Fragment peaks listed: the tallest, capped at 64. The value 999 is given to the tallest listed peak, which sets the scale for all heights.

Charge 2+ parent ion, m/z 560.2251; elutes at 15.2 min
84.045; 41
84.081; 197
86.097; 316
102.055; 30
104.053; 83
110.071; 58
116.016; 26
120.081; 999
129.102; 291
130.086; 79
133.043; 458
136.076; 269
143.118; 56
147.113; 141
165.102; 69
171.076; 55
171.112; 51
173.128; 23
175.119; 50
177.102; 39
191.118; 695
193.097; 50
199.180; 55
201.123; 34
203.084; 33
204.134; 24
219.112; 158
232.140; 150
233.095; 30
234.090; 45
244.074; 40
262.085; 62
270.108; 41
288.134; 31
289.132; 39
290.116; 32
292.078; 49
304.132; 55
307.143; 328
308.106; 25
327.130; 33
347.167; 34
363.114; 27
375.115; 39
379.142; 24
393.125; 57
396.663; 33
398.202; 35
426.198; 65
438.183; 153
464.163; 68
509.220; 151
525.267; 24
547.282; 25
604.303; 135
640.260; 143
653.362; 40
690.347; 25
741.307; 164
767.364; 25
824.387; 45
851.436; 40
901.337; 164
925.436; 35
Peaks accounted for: imm(K-NH3) 84.081; imm(M) 104.053; imm(F) 120.081; y1-H2O 129.102; y1-NH3 130.086; imm(C(cam)) 133.043; y1 147.113; a2 191.118; int MA 203.084; b2 219.112; int TM 233.095; int C(+57.02)T-CO 234.090; int C(+57.02)T-H2O 244.074; int C(+57.02)T 262.085; y2-H2O 289.132; y2-NH3 290.116; int MC(+57.02) 292.078; int TMA 304.132; y2 307.143; int FC(+57.02) 308.106; int AMC(+57.02) 363.114; int C(+57.02)TM-H2O 375.115; b3 379.142; int C(+57.02)TM 393.125; y3 438.183; int C(+57.02)TMA 464.163; y4 509.220; y5 640.260; y6 741.307; y7 901.337
Ranking:
* AFC(+57.02)TMAMC(+57.02)K, 99%
Modifications: carbamidomethylation on C3 and carbamidomethylation on C8 | Elemental formula: C45H74N12O13S4 | Mass error: -2.2 ppm | Organism: Acetivibrio thermocellus | Measured neutral mass: 1118.436 Da | Order not shown by the fragments: A1-F2

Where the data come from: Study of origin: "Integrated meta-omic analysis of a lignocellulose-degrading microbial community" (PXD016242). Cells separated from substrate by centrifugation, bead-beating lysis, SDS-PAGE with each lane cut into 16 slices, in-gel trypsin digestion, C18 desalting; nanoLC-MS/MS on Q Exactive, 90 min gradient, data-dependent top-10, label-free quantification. Sample details: organism: SEM1b microbial consortium (Ruminiclostridium thermocellum, Coprothermobacter proteolyticus, Methanothermobacter thermautotrophicus and others); material: cells from culture; medium: spruce cellulose medium; time: 18 h. Proteolysis: trypsin. Spectra from Q Exactive, fragmentation method HCD.